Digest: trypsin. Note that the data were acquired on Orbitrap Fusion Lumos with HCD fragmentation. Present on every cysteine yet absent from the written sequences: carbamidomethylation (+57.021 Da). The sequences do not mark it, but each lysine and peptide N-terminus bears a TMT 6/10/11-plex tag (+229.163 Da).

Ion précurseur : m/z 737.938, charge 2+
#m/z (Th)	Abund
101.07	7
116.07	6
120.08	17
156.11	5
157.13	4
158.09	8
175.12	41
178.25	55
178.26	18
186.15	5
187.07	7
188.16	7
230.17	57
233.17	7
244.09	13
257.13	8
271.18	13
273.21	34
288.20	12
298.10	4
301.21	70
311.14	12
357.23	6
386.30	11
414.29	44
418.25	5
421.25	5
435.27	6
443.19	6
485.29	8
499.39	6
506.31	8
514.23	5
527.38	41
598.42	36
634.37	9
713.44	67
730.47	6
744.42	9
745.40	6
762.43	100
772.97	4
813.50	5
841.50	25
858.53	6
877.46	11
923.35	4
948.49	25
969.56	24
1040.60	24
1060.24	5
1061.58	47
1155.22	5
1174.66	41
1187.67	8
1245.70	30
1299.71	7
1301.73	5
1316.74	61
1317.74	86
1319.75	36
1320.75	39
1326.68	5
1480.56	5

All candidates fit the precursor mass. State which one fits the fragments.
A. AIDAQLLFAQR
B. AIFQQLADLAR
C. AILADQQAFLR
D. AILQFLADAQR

Pick C, AILADQQAFLR.

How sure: 0.99
Interpreted peaks: 175.12 [y1], 288.20 [y2], 435.27 [y3], 506.31 [y4], 634.37 [y5], 762.43 [y6], 877.46 [y7], 948.49 [y8], 1061.58 [y9], 1174.66 [y10], 301.21 [b1], 414.29 [b2], 527.38 [b3], 598.42 [b4], 713.44 [b5], 841.50 [b6], 969.56 [b7], 1040.60 [b8], 1187.67 [b9], 158.09 [y1-NH3], 271.18 [y2-NH3], 418.25 [y3-NH3], 745.40 [y6-NH3], 273.21 [a1], 386.30 [a2], 499.39 [a3], 813.50 [a6], 187.07 [internal AD], 244.09 [internal DQ], 257.13 [internal QQ], 443.19 [internal ADQQ], 101.07 [imm(Q)], 120.08 [imm(F)], 230.17 [intact tag]